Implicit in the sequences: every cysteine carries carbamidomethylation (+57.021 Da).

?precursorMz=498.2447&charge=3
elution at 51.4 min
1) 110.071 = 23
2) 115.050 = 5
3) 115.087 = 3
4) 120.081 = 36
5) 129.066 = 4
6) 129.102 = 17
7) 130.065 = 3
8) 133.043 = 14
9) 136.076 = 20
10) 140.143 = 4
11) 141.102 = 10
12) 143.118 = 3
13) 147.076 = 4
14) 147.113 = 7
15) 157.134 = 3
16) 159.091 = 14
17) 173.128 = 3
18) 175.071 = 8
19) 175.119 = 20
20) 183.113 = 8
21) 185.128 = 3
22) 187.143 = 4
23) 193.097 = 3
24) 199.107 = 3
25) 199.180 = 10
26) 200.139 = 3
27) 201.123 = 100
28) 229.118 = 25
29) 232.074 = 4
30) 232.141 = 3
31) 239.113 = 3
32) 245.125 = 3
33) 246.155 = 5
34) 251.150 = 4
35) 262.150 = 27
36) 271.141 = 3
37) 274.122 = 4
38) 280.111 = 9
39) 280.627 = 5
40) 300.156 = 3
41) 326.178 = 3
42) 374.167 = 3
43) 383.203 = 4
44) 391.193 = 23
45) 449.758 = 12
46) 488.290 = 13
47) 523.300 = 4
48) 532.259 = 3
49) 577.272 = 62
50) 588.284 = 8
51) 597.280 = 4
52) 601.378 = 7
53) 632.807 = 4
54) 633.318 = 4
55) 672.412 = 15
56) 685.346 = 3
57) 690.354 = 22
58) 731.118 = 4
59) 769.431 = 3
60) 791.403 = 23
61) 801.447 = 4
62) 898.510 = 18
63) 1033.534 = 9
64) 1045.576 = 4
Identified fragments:
m/z 133.043: imm(C(cam))
m/z 157.134: int(LA-CO)
m/z 159.091: imm(W)
m/z 175.119: y1
m/z 185.128: int(LA)
m/z 201.123: a2
m/z 229.118: b2
m/z 232.074: int(AC)
m/z 245.125: y2-NH3
m/z 262.150: y2
m/z 280.627: y4-NH3^2
m/z 300.156: b3
m/z 374.167: y3-NH3
m/z 391.193: y3
m/z 577.272: y4
m/z 588.284: y8-H2O^2
m/z 632.807: y9^2
m/z 690.354: y5
m/z 791.403: y6
m/z 1033.534: y7
Interpretation: DLACK(+114.04)TLWESR - high, 99%
PTMs: a diglycine remnant of ubiquitin on K5
Calculated mass: 1491.7140 Da
Bonds covered: 9 of 10
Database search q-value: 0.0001
Precursor neutral mass: 1491.712 Da
Residues the ladder does not order: D1-L2

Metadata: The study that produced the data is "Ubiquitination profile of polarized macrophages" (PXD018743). The sample was prepared from Mus musculus. Conditions of this sample: material: macrophages; treatment: vehicle (PBS); extract: K-ε-GG ubiquitin remnant peptide enrichment. The proteins had been digested by trypsin. These are HCD spectra acquired on Q Exactive.